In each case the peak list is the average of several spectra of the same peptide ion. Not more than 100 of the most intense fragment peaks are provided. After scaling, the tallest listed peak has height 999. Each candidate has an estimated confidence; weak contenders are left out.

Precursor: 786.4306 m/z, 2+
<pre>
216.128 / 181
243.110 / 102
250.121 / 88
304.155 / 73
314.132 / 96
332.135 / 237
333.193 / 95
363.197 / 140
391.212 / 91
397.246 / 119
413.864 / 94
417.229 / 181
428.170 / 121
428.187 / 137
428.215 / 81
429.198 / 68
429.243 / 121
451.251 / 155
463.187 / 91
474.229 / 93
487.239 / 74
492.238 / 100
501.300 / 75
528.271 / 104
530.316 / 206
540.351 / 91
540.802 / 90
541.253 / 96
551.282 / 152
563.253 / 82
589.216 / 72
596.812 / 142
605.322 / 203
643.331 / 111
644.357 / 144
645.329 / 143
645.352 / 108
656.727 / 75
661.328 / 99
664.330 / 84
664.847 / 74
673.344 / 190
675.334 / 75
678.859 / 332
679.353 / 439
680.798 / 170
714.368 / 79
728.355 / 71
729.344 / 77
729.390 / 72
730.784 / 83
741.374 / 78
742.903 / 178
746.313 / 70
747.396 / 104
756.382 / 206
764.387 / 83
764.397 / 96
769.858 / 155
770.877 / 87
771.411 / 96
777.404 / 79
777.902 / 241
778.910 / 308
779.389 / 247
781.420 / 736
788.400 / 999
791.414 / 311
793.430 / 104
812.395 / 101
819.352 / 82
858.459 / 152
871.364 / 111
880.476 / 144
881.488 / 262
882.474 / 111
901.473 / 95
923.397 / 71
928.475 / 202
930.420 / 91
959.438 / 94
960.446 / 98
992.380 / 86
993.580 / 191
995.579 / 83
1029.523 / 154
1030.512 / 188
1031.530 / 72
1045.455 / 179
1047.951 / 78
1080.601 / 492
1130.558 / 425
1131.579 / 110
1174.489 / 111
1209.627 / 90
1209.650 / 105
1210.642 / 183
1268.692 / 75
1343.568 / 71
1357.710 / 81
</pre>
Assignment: SKFESLVHNLIER (secure, 99%)
Formula: C70H114N20O21 | Matched intensity: 37%
Explained peaks:
216.128 b2
304.155 y2
363.197 b3
391.212 y6^2+
417.229 y3
474.229 b4-18
492.238 b4
530.316 y4
540.802 y9^2+
596.812 y10-17^2+
605.322 y10^2+
644.357 y5
645.352 y5 M+1
675.334 b6-17
678.859 y11^2+
679.353 y11^2+ M+1
742.903 y12^2+
764.397 y6-17
777.404 precursor-18^2+
777.902 precursor-17^2+
781.420 y6
791.414 b7
880.476 y7
928.475 b8
993.580 y8
1080.601 y9
1209.650 y10
1268.692 b11

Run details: Organism: Zea mays. Fragmentation used: CID.